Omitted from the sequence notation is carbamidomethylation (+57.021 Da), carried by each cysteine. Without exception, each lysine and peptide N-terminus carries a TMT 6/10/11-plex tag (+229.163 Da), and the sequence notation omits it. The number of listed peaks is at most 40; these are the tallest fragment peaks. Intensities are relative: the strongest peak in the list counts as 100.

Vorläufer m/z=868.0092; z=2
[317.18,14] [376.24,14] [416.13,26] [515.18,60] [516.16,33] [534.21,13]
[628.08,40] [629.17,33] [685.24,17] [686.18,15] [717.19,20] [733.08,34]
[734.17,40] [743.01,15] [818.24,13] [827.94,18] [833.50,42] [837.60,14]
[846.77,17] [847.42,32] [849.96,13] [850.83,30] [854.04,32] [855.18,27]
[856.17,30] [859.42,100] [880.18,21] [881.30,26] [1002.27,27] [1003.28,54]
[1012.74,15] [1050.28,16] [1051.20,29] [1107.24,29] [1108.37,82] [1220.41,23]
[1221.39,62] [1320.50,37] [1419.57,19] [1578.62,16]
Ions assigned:
- y6, 733.08
- y7, 880.18
- y9, 1050.28
- y10, 1107.24
- y11, 1220.41
- b1, 317.18
- b2, 416.13
- b3, 515.18
- b4, 628.08
- b5, 685.24
- b8, 1002.27
Top hit: SVVIGGLFPGIQYR
Probability: 99%
Modified residues: only the fixed ones
Mass error: +0.4 ppm
Intensity explained: 26%
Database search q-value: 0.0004
Protein: Roundabout homolog 2 (Robo2, Q7TPD3)
Position in protein: 802-815
Order taken from the database: G6-L7, P9-R14

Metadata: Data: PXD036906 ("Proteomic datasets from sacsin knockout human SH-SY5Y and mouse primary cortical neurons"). Species sampled: Mus musculus. Digestion: trypsin. Fragmented by CID. Fragments were measured at unit resolution, so match them within 0.5 m/z.